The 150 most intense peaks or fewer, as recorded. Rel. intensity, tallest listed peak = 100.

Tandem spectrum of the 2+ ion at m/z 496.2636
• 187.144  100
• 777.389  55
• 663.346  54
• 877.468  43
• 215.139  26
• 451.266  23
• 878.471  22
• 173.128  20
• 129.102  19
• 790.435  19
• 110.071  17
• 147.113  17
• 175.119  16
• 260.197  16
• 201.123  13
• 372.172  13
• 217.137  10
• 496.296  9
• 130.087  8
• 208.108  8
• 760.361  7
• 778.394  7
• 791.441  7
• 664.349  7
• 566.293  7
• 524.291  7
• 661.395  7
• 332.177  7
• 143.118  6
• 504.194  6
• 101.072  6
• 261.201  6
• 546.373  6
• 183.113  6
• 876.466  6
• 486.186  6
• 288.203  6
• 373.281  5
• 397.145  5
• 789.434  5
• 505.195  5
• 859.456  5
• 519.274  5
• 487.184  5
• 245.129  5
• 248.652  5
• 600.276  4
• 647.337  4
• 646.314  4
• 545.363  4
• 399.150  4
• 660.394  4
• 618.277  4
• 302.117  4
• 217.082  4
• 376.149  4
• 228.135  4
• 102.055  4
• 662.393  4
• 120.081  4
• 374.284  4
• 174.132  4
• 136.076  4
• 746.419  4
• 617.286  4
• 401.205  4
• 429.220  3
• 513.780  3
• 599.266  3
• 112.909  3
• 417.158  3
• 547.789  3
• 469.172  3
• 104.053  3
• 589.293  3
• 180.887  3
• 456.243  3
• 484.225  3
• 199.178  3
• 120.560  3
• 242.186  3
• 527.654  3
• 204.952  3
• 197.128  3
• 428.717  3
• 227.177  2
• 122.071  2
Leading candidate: TLNPDYIR
Est. probability: 99%
Modified residues: none
Formula: C44H70N12O14
Calculated monoisotopic mass: 990.5134 Da
Precursor mass error: -0.8 ppm
Bonds covered: 6 of 7
Residues whose order the peaks leave open: T1-L2
Fragment ions: 136.076 [Y immonium]; 175.119 [y1]; 187.144 [a2]; 197.128 [b2-H2O]; 215.139 [b2]; 228.135 [internal LN]; 288.203 [y2]; 332.177 [y5++]; 376.149 [internal PDY]; 451.266 [y3]; 566.293 [y4]; 646.314 [y5-NH3]; 663.346 [y5]; 664.349 [y5 13C]; 760.361 [y6-NH3]; 777.389 [y6]; 778.394 [y6 13C]

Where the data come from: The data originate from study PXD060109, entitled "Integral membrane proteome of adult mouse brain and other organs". Species: Mus musculus. Sample details: genotype: wild type; material: intestine; extract: integral membrane fraction (carbonate-extracted); time: adult. Protease for the digest: trypsin.